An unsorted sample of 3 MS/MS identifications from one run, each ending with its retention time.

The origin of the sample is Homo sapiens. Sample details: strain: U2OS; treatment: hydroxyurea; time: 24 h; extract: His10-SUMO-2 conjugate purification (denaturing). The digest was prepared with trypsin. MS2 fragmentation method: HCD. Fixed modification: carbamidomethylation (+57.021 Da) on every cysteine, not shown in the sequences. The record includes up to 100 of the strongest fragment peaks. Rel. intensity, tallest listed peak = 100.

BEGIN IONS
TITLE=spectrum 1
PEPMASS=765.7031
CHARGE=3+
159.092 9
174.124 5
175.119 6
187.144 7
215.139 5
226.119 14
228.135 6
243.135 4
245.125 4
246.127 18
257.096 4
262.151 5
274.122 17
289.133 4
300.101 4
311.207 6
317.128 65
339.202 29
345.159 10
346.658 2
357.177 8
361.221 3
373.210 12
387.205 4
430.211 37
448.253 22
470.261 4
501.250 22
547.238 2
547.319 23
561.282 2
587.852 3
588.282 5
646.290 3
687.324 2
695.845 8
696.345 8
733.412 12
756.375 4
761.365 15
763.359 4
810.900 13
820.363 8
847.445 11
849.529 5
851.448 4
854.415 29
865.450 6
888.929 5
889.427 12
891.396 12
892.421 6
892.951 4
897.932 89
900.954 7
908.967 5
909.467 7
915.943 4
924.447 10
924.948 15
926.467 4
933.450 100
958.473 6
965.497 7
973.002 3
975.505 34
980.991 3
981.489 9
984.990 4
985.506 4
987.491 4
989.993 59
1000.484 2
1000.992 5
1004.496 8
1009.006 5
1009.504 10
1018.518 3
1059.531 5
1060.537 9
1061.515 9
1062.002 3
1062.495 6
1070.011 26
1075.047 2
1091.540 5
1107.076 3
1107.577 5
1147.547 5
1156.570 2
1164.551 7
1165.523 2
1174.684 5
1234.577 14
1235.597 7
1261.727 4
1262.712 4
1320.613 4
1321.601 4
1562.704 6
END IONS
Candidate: (+43.01)-LCLASSVMRSGDQNWVSVSR, firm, 99%
Marked peaks:
ion	m/z
y17^2	933.450
y16^2	897.932
b2	317.128
y18^2	989.993
b3	430.211
y8	975.505
y15^2	854.415
y19^2	1070.011
y5	547.319
y4	448.253
b4	501.250
internal-CL-CO	246.127
internal-CL	274.122
y13^2	761.365
y11	1234.577
y14^2	810.900
y16-NH3^2	889.427
internal-VSVS	373.210
y7	847.445
internal-CLA	345.159
b9	1061.515
y18-NH3^2	981.489
immonium W	159.092
y12^2+i	696.345
y12^2	695.845
b14	1562.704
y8-NH3	958.473
y1	175.119
y16-H2O^2	888.929
y10	1147.547
y2	262.151
b5	588.282
y2-NH3	245.125
b7-H2O	756.375
b12	1320.613
a2	289.133
y18-H2O^2	980.991
y3	361.221
y12-NH3^2	687.324
RT: 80.6 min

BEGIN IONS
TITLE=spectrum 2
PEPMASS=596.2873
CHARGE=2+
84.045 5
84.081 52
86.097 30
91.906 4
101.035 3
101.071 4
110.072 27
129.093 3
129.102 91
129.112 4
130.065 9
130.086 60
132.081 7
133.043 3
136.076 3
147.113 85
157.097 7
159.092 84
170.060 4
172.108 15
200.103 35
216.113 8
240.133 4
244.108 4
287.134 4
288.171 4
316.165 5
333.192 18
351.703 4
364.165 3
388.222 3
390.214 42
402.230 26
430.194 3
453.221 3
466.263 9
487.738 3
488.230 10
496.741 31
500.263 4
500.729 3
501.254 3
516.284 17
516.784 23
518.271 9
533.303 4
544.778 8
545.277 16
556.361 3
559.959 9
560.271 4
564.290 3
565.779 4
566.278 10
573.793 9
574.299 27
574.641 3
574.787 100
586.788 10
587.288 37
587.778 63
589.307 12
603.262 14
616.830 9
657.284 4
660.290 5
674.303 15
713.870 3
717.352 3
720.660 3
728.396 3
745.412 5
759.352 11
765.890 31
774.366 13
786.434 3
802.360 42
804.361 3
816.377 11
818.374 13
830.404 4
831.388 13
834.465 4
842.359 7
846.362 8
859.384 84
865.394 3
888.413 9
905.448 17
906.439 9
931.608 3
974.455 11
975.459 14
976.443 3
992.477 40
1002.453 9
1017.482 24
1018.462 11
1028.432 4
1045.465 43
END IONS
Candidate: (+43.01)-GVSCRAQGWK, firm, 99%
Marked peaks:
ion	m/z
y1-H2O	129.102
y1	147.113
b8	859.384
immonium W	159.092
precursor-NH3^2	587.778
y1-NH3	130.086
immonium K-NH3	84.081
b9	1045.465
y3	390.214
b7	802.360
y8	992.477
precursor-H2O^2	587.288
b2	200.103
y8^2	496.741
y2	333.192
y7	905.448
a2	172.108
b6	674.303
b5	603.262
a8	831.388
a7	774.366
y5	589.307
y8-H2O	974.455
y8-NH3^2	488.230
y4	518.271
y7-NH3	888.413
internal-GW-CO	216.113
b8-NH3	842.359
y2-NH3	316.165
immonium Q-NH3	84.045
y6	745.412
immonium R	129.112
b3	287.134
y4-H2O	500.263
b9-NH3	1028.432
internal-GW	244.108
immonium Q	101.071
b6-NH3	657.284
b8^2	430.194
b1	101.035
y7^2	453.221
y8-H2O^2	487.738
immonium C(cam)	133.043
RT: 31.2 min

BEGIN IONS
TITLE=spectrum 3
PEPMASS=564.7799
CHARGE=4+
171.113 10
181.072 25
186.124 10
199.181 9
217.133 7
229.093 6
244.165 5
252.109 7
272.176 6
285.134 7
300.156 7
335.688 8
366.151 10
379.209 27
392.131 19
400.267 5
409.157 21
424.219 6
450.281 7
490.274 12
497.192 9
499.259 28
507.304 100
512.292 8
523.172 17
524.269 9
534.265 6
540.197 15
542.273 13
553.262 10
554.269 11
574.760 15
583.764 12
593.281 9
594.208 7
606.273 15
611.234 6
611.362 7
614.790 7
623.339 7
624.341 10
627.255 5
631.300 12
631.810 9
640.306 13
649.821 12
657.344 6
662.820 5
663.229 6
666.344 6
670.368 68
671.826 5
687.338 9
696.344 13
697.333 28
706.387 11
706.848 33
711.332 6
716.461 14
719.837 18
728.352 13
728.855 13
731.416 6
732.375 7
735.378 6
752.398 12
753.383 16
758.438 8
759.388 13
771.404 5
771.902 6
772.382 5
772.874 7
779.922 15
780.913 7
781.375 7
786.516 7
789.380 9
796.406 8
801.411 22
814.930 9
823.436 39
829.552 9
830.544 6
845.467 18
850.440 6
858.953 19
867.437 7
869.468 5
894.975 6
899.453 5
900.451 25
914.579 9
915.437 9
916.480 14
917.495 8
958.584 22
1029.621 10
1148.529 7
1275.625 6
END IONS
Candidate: (+43.01)-HNNMASFVRQLNMYGFRK, firm, 99%
Marked peaks:
ion	m/z
y4	507.304
y5	670.368
y13^2	823.436
b1	181.072
y6	801.411
b3	409.157
b3-NH3	392.131
y14^2	858.953
b12-NH3^2	719.837
b4-NH3	523.172
b4	540.197
b10-NH3^2	606.273
y12^2	779.922
b12^2+i	728.855
b12^2	728.352
y4-NH3	490.274
y11^2	706.387
y7	915.437
y13-NH3^2	814.930
internal-RQLN	512.292
y5^2	335.688
b5-NH3	594.208
y3	450.281
y3-NH3^2	217.133
b10^2	614.790
b5	611.234
internal-NN	229.093
y12-NH3^2+i	771.902
y14-NH3^2	850.440
b11-NH3^2	662.820
y12-NH3^2	771.404
RT: 69.9 min